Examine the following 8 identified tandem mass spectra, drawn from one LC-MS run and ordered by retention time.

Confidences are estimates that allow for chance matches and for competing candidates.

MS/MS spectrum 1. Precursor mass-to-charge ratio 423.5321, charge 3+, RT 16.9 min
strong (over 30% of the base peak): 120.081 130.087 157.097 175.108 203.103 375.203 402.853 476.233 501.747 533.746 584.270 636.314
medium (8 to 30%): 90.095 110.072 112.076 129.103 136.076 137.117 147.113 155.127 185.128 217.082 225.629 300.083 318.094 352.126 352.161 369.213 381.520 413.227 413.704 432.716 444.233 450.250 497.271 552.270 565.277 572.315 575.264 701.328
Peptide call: TTDSDLADM(ox)RK [confident]
Intensity explained: 67%; Backbone bonds with an ion: 9 of 10; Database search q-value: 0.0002; Protein match: Bifunctional purine biosynthesis protein ATIC (BEST:GH11240, Q9VC18); Observed mass: 1267.574 Da
Fragment ions:
mz,ion
147.113,y1
450.250,y3
225.629,y3++
565.277,y4
636.314,y5
375.203,y6++
432.716,y7++
476.233,y8++
533.746,y9++
584.270,y10++
203.103,b2
129.103,y1-H2O
130.087,y1-NH3
572.315,y5-CH4SO
444.233,y8-CH4SO++
501.747,y9-CH4SO++
552.270,y10-CH4SO++
575.264,y10-H2O++
175.108,a2
185.128,LA internal
217.082,TD internal
300.083,DSD-H2O internal
318.094,DSD internal

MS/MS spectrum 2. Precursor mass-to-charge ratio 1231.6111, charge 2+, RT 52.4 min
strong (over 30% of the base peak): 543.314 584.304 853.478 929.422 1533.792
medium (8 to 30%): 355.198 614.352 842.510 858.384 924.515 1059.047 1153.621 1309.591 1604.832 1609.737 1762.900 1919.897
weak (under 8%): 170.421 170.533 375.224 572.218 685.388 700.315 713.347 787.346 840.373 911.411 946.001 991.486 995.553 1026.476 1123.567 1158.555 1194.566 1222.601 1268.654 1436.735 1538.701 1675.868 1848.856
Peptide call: SEEPEKSAAPPADSAAAPAAAPAVEK [confident]
Intensity explained: 94%; Backbone bonds with an ion: 18 of 25; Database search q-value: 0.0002; Protein match: Failed axon connections (fax, Q95RI5); Observed mass: 2461.208 Da
Fragment ions:
mz,ion
375.224,y3
543.314,y5
614.352,y6
685.388,y7
853.478,y9
924.515,y10
995.553,y11
1153.621,y13
1268.654,y14
1436.735,y16
1533.792,y17
1604.832,y18
1675.868,y19
1762.900,y20
946.001,y21++
1059.047,y23++
1123.567,y24++
572.218,b5
700.315,b6
787.346,b7
858.384,b8
929.422,b9
1026.476,b10
1194.566,b12
1309.591,b13
1538.701,b16
1609.737,b17
1848.856,b20
1919.897,b21
1158.555,b25++
840.373,b8-H2O
911.411,b9-H2O
1222.601,precursor-H2O++
355.198,PEK internal
584.304,PEKSAA internal

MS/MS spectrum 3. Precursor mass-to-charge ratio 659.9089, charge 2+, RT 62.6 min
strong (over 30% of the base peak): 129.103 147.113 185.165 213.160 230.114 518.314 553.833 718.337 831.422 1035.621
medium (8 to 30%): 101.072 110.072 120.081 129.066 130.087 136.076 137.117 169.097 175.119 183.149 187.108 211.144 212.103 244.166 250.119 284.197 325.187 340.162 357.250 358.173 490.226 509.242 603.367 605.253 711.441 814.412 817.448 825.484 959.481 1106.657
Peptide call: IVAPINPEKPIK [confident]
Intensity explained: 64%; Backbone bonds with an ion: 7 of 11; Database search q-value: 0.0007; Protein match: Abelson interacting protein, isoform D (Abi, A0A0B4K774); Observed mass: 1317.803 Da
Fragment ions:
mz,ion
147.113,y1
357.250,y3
711.441,y6
825.484,y7
1035.621,y9
518.314,y9++
1106.657,y10
553.833,y10++
603.367,y11++
213.160,b2
284.197,b3
129.103,y1-H2O
130.087,y1-NH3
817.448,b8-NH3
185.165,a2
169.097,AP internal
183.149,PI-CO internal
211.144,PI internal
212.103,NP internal
325.187,PIN internal
Probable second peptide in the scan: GATQQILDEADR (2+), giving b2 129.066, y1 175.119, b3 230.114, b4 358.173, y4 490.226, y5 605.253, y6 718.337, y7 831.422, y8 959.481

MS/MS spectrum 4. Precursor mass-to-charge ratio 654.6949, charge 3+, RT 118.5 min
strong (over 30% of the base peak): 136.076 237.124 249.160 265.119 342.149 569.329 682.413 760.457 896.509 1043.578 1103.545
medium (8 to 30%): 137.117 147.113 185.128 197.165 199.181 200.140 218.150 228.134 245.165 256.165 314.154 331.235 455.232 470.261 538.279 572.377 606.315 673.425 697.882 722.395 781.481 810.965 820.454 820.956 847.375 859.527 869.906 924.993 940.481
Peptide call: LC(nem)LLKEDYVSTQIIAK [confident]
Intensity explained: 46%; Backbone bonds with an ion: 12 of 15; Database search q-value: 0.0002; Protein match: GH11341p (Rpn5, Q9V3Z4); Observed mass: 1961.063 Da
Fragment ions:
mz,ion
147.113,y1
218.150,y2
331.235,y3
572.377,y5
673.425,y6
760.457,y7
859.527,y8
697.882,y12++
810.965,y14++
924.993,y15++
342.149,b2
455.232,b3
940.481,b7
1103.545,b8
200.140,y2-H2O
314.154,a2
185.128,IA internal
136.076,imm. Y

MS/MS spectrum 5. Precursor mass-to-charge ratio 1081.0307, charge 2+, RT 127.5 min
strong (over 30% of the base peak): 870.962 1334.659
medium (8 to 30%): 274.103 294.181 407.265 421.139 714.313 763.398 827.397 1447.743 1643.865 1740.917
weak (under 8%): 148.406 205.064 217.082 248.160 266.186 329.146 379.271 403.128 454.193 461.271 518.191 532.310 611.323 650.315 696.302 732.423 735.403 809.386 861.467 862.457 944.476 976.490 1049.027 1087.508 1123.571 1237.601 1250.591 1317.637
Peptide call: SEGM(ox)PPVIPNFDESLANVTK [confident]
Intensity explained: 95%; Backbone bonds with an ion: 14 of 19; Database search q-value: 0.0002; Observed mass: 2160.047 Da
Fragment ions:
mz,ion
248.160,y2
461.271,y4
532.310,y5
732.423,y7
861.467,y8
976.490,y9
1123.571,y10
1237.601,y11
1334.659,y12
1447.743,y13
1643.865,y15
1740.917,y16
870.962,y16++
944.476,y17++
217.082,b2
274.103,b3
421.139,b4
518.191,b5
714.313,b7
827.397,b8
1317.637,y12-NH3
862.457,y16-NH3++
403.128,b4-H2O
454.193,b5-CH4SO
650.315,b7-CH4SO
696.302,b7-H2O
763.398,b8-CH4SO
809.386,b8-H2O
1049.027,precursor-CH4SO++
205.064,GM(ox) internal
294.181,PPV internal
407.265,PPVI internal

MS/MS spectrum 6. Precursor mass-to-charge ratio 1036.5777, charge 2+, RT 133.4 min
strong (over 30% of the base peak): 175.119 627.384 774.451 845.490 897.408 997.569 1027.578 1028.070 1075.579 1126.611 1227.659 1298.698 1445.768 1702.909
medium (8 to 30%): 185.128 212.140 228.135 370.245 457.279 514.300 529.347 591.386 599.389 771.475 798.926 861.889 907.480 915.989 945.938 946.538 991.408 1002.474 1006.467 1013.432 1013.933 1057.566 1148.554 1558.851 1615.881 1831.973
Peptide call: KIQSGLFATEPELEQLIR [confident]
Intensity explained: 79%; Backbone bonds with an ion: 12 of 17; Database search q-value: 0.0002; Observed mass: 2071.141 Da
Fragment ions:
mz,ion
175.119,y1
529.347,y4
771.475,y6
997.569,y8
1126.611,y9
1227.659,y10
1298.698,y11
1445.768,y12
1558.851,y13
1615.881,y14
1702.909,y15
915.989,y16++
370.245,b3
457.279,b4
514.300,b5
627.384,b6
774.451,b7
845.490,b8
946.538,b9
1075.579,b10
907.480,y16-NH3++
1057.566,b10-H2O
599.389,a6
1027.578,precursor-H2O++
1028.070,precursor-NH3++

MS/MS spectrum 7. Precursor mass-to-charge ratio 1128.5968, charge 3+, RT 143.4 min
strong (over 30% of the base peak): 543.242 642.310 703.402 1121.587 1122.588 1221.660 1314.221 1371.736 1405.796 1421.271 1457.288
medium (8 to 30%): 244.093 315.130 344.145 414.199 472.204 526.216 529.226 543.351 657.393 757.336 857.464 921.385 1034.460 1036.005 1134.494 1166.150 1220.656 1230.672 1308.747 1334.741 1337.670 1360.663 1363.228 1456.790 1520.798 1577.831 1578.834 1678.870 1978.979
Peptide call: DIDQAVDPAQNEDVLNKLPPQLLFIHQGQK [probable]
Intensity explained: 75%; Backbone bonds with an ion: 9 of 29; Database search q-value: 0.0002; Protein match: Glutamate-rich WD repeat-containing protein 1 (l(2)09851, Q8SYL1); Observed mass: 3382.769 Da
Fragment ions:
mz,ion
857.464,y7
1308.747,y11
1405.796,y12
703.402,y12++
1166.150,y20++
1314.221,y23++
1371.736,y24++
1421.271,y25++
1456.790,y26++
344.145,b3
472.204,b4
543.242,b5
642.310,b6
757.336,b7
1978.979,b18
1221.660,y21-NH3++
1363.228,y24-NH3++
526.216,b5-NH3
1122.588,precursor-H2O+++
244.093,DQ internal
315.130,DQA internal
414.199,DQAV internal
1457.288,y26++ isotope
Probable second peptide in the scan: LAYC(nem)TGGEIVSTFENPSLVK (2+), giving y5 543.351, y6 657.393, y10 1121.587, y11 1220.656

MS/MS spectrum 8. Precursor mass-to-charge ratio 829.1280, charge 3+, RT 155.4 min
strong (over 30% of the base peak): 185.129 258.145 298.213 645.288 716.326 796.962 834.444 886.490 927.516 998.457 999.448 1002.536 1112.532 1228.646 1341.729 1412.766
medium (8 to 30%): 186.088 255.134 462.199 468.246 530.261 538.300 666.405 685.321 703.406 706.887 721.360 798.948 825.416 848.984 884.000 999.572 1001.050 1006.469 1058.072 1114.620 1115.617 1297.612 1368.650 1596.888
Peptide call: SGLLNFSAVALALNDLGYHALGIR [confident]
Intensity explained: 35%; Backbone bonds with an ion: 12 of 23; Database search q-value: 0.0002; Protein match: Nicotinate phosphoribosyltransferase (Naprt, Q9VQX4); Observed mass: 2484.362 Da
Fragment ions:
mz,ion
666.405,y6
886.490,y8
999.572,y9
1228.646,y11
1341.729,y12
1412.766,y13
706.887,y13++
1596.888,y15
798.948,y15++
884.000,y17++
927.516,y18++
1001.050,y19++
1058.072,y20++
258.145,b3
468.246,b5-NH3
Probable second peptide in the scan: LAIIEYMPALAGQLGQEFFDQK (3+), giving b2 185.129, b3 298.213, b6 703.406, b7 834.444, y8 998.457, b9 1002.536, b10 1115.617

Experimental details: Origin (species): Drosophila melanogaster. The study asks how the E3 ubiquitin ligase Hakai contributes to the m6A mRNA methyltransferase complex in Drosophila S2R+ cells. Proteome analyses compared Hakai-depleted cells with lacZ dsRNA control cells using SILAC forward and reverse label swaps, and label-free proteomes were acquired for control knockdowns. Proteolytic enzyme: trypsin. Data were collected with HCD fragmentation on Q Exactive Plus.